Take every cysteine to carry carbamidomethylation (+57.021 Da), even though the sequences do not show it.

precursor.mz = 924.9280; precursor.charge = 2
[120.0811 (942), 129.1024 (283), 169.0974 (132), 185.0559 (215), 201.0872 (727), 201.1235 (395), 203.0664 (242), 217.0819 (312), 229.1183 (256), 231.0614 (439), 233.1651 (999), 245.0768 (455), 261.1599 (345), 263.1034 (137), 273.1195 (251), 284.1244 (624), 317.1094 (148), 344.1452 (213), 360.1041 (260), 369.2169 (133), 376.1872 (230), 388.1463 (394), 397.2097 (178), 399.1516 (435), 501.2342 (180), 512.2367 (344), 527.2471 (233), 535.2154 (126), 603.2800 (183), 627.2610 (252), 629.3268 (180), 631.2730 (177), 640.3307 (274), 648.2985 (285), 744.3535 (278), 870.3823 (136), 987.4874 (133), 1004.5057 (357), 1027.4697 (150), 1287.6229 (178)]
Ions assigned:
- Imm-F, 120.0811
- y2-H2O, 201.0872
- a2, 233.1651
- b2, 261.1599
- int(SNA), 273.1195
- int(DPA), 284.1244
- int(DSN), 317.1094
- int(DID), 344.1452
- int(DDE), 360.1041
- b3, 376.1872
- int(DSNA), 388.1463
- int(PADI), 397.2097
- int(DPAD), 399.1516
- int(PADID), 512.2367
- int(PADIDD), 627.2610
- b6-NH3, 631.2730
- b6, 648.2985
- b7-NH3, 744.3535
- b9-NH3, 987.4874
- b9, 1004.5057
- b12, 1287.6229
Hits:
1. LFDSNALKDPADIDDEA	90%
Modified residues: none
Elemental formula: C79H121N19O32
Calculated mass: 1847.8425 Da
Backbone bonds with an ion: 5 of 16
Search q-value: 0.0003
Protein: Uncharacterized protein (TDE_1478, Q73MN0)
Protein's organism: Treponema denticola
Stretches of unproven order: L1-F2, S4-A6, L7-D9, P10-D12, I13-A17

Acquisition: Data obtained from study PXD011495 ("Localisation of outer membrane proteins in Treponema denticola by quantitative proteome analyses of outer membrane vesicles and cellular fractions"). The sample analysed here came from Treponema denticola ATCC 35405. The sample: strain: ATCC 35405. The protein sample was treated with trypsin for digestion. Which instrument and fragmentation? Q Exactive and HCD.